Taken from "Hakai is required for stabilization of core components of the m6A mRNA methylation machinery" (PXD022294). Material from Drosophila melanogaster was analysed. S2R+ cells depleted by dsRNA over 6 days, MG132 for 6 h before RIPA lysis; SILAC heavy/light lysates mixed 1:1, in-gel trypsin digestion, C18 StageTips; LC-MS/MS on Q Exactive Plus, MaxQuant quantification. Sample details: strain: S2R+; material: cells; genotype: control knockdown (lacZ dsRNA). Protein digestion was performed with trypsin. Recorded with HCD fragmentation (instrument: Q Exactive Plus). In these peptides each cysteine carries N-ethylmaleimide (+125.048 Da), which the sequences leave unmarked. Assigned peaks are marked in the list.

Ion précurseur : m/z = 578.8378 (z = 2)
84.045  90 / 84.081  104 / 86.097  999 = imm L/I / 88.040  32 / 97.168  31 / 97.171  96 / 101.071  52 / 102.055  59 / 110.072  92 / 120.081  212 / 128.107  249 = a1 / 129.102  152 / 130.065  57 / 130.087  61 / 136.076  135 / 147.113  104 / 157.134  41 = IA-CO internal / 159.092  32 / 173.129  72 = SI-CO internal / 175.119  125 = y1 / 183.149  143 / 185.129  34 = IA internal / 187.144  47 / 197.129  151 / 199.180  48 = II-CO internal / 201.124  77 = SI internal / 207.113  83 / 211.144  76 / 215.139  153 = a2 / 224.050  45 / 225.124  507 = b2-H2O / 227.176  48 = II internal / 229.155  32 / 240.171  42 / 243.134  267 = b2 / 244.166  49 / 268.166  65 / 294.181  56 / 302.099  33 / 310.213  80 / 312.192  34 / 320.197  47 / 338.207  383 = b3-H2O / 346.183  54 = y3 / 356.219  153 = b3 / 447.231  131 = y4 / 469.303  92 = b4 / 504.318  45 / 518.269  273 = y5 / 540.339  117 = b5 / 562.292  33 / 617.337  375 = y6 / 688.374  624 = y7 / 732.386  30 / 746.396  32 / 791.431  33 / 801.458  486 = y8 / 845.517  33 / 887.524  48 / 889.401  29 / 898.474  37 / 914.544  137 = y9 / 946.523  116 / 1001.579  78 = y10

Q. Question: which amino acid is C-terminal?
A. R, that is, arginine.

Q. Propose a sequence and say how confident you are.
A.
  [+42.0106]-LSIIAVATGNR - 90%

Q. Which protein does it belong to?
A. Ribosome biogenesis protein BOP1 homolog (CG5033, Q7K0Y1), residues 502 to 512.

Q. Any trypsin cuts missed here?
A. None present.

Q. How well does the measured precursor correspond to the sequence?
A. Referenced to the computed m/z of 578.8379, the error is -0.1 ppm.

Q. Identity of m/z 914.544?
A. m/z 914.544 = y9; the last 9 residues (IIAVATGNR), charge 1+.